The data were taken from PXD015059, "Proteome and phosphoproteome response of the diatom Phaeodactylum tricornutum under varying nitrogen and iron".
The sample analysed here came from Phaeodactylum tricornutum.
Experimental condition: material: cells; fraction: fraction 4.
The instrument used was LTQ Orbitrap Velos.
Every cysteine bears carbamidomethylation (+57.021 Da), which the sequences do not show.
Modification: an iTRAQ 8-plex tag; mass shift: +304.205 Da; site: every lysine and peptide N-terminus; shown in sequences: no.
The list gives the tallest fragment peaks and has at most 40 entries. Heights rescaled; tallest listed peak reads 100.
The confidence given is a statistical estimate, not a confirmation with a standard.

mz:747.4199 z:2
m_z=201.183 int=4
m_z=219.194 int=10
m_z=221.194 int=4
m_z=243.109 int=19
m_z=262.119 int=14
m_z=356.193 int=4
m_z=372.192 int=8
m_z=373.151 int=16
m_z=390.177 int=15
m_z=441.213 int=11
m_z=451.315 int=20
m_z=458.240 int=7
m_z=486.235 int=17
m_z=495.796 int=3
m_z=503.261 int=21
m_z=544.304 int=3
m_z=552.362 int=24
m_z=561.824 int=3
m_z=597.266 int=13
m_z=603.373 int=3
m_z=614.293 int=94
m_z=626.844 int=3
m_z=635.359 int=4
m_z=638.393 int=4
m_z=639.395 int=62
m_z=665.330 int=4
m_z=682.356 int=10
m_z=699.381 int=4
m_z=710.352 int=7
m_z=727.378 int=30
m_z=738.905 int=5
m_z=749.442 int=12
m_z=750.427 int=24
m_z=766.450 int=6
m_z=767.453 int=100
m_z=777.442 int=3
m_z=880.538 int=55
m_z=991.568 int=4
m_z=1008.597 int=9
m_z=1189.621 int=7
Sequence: T[Phospho]RGRSTK
Match probability: 0.90
Next best: TRGRS[Phospho]TK (0.05)
The fragments leave the site open.
Formula: C45[13C]14H109N20[15N]2O20P
Precursor mass error: -5.6 ppm
Order not shown by the fragments: T1-R4
Fragment ions (best match): 639.395 (y3), 552.362 (y2), 451.315 (y1), 738.905 (p-NH3^2)